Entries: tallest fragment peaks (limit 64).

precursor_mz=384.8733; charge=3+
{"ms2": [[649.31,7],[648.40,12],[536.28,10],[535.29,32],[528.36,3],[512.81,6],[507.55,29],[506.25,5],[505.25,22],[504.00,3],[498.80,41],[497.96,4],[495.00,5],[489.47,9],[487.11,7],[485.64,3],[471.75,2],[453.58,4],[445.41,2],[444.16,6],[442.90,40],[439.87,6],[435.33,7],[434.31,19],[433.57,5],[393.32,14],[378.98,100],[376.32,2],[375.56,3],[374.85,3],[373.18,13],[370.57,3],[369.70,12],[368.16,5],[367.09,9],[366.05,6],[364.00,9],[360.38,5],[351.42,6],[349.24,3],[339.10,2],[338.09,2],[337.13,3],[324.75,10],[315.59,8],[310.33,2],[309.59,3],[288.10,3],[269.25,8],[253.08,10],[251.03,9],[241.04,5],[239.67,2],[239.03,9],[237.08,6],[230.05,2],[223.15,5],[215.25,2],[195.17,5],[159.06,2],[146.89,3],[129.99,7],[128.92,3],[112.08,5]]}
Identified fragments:
505.25 y3
535.29 b4
648.40 b5
324.75 b5++
315.59 b5-H2O++
253.08 y3++ or y5-H2O+++
378.98 precursor-H2O+++
506.25 y3 isotope
536.28 b4 isotope
649.31 b5 isotope
Leading candidate: KHIRLY[Phospho]SR - medium, 75% or KHIRLYS[Phospho]R - very low, 15%

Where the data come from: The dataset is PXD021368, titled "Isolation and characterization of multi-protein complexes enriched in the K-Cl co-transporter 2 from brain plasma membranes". The sample derives from Mus musculus. Sample details: material: forebrain plasma membrane. Instrument | LTQ Orbitrap Velos. Fragment masses are of low resolution, good to about 0.5 m/z.